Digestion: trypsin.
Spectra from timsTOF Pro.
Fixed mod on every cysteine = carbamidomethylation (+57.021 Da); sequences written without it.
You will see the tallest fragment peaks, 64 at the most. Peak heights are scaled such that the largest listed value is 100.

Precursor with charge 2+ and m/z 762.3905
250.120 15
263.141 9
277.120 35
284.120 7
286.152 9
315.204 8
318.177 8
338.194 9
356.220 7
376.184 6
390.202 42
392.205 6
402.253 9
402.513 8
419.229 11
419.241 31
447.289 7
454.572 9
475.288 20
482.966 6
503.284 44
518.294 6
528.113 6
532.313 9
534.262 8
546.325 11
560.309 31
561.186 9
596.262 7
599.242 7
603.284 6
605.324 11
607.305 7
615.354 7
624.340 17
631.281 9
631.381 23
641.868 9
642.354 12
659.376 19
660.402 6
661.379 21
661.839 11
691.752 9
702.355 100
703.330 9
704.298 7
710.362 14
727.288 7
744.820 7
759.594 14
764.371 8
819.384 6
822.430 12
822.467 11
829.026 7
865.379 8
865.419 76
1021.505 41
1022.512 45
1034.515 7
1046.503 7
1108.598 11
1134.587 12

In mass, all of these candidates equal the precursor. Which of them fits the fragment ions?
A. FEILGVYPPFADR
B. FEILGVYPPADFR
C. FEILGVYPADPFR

FEILGVYPADPFR (C). How many b and y ions match? 11 for A, 11 for B and 13 for C.

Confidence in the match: 0.90
Peak assignments:
419.241 → y3
534.262 → y4
702.355 → y6
865.419 → y7
1021.505 → y9
1134.587 → y10
624.340 → y11^2
277.120 → b2
390.202 → b3
503.284 → b4
560.309 → b5
659.376 → b6
822.430 → b7
475.288 → a4
532.313 → a5
631.381 → a6
263.141 → internal-VY
1022.512 → y9 13C